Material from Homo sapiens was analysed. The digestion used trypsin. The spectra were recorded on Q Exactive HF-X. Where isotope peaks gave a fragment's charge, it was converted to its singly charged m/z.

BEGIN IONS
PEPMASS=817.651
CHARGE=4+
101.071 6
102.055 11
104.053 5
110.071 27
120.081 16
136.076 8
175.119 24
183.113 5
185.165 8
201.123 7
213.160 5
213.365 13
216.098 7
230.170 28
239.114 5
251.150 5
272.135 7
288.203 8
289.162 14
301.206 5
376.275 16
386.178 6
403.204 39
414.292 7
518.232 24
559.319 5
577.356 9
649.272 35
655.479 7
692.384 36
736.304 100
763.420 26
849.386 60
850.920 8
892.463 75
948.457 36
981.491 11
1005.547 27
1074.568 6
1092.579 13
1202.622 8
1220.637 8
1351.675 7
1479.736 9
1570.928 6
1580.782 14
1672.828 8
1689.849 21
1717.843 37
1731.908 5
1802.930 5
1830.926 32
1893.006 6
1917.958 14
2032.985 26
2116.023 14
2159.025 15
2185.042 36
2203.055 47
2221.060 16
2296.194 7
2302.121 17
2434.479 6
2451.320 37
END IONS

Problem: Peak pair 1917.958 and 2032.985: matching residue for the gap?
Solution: The distance between the peaks is 115.027, which fits the residue mass of aspartate (D), 115.027.

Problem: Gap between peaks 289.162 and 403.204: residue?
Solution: Subtraction gives 114.042, which matches the residue mass of asparagine (N) (114.043).

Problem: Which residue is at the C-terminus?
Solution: That is arginine (R).

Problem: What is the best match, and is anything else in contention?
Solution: (+229.16)-ALYDAELSQMQTHISDTSVVLSMDNNR
P(correct): 99%

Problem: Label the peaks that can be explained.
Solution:
- y6, 736.304
- b6, 892.463
- y7, 849.386
- b18-H2O, 2203.055
- y3, 403.204
- b13, 1717.843
- b4, 692.384
- y8, 948.457
- y5, 649.272
- b14, 1830.926
- whole tag, 230.170
- imm(H), 110.071
- b7, 1005.547
- b5, 763.420
- b16, 2032.985
- y1, 175.119
- y4, 518.232
- a13, 1689.849
- b19-H2O, 2302.121
- b18, 2221.060
- b17-H2O, 2116.023
- b15, 1917.958
- b12, 1580.782
- y2, 289.162
- b8, 1092.579
- imm(E), 102.055
- b11, 1479.736
- b3, 577.356
- VL-CO internal, 185.165
- b9-H2O, 1202.622
- imm(Y), 136.076
- b9, 1220.637
- b13-NH3^2, 850.920
- y2-NH3, 272.135
- LS internal, 201.123
- SQ internal, 216.098
- b10, 1351.675
- b2, 414.292
- y3-NH3, 386.178
- imm(Q), 101.071
- b8-H2O, 1074.568
- TH internal, 239.114
- b1, 301.206
- HI internal, 251.150
- a14, 1802.930
- imm(M), 104.053
- LS-H2O internal, 183.113
- VL internal, 213.160

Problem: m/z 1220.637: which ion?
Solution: m/z 1220.637 is assigned as b9, that is, the first 9 residues (ALYDAELSQ), charge 1+.